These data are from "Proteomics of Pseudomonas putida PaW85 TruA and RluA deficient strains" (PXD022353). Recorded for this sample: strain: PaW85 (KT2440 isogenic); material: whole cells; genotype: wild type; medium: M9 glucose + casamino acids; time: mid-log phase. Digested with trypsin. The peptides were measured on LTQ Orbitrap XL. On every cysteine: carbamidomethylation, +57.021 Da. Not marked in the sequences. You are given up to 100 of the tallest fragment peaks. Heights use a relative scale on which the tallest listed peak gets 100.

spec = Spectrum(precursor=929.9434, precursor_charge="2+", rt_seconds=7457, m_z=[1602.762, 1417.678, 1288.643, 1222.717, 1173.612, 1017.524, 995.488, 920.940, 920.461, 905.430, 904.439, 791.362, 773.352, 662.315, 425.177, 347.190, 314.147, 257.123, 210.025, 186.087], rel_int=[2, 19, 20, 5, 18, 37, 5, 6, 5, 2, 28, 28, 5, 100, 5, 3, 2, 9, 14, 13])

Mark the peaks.
347.190 is y3 +AEK; 662.315 is y6 +PSM; 791.362 is y7 +E; 904.439 is y8 +L; 1017.524 is y9 +L; 1173.612 is y11 +GV; 1288.643 is y12 +D; 1417.678 is y13 +E; 1602.762 is y15 +GQ; 257.123 is b3 +AGQ; 314.147 is b4 +G; 773.352 is y7-H2O; 425.177 is b5-NH3; 920.940 is parent-H2O^2; 186.087 is internal GQ

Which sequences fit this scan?
1. AGQGQEDGVLLEPSMAEK: high

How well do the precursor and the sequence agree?
Error in ppm: -3.0 (calculated m/z 929.9462).